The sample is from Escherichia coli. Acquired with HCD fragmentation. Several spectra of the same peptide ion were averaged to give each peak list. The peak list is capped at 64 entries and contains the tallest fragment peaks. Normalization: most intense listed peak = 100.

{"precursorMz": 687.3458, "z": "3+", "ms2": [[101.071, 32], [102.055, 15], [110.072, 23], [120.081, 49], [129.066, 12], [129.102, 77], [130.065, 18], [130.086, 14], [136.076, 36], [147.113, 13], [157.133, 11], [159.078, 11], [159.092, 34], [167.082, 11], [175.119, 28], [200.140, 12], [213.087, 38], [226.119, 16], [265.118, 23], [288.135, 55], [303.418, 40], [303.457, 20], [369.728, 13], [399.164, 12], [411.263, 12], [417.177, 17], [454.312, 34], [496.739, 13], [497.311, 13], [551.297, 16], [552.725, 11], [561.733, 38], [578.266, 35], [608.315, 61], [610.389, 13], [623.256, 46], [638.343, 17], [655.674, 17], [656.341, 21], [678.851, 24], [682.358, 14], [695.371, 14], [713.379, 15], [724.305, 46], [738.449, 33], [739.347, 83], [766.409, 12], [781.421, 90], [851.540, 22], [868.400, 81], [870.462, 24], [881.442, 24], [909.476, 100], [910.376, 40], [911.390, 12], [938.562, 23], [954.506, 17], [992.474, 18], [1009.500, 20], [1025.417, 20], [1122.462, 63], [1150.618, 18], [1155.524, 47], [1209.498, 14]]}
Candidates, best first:
1) KAPSLLQLSPDWTSNSC[+57.0215]R (very high, 99%)
Modifications: carbamidomethylation on C17
Molecular formula: C88H142N26O29S
Monoisotopic mass: 2059.0157 Da
Bond coverage: 11 of 17
Stretches of unproven order: K1-A2, P3-L5, S14-C17
Interpreted peaks: 101.071 Imm-Q | 159.092 Imm-W | 175.119 y1 | 200.140 b2 | 369.728 b7++ | 399.164 int(PDW) | 411.263 int(PSLL) | 497.311 b5 | 552.725 y9-H2O++ | 561.733 y9++ | 610.389 b6 | 623.256 y5 | 724.305 y6 | 738.449 b7 | 851.540 b8 | 910.376 y7 | 911.390 y7 isotope | 938.562 b9 | 1025.417 y8 | 1122.462 y9 | 1209.498 y10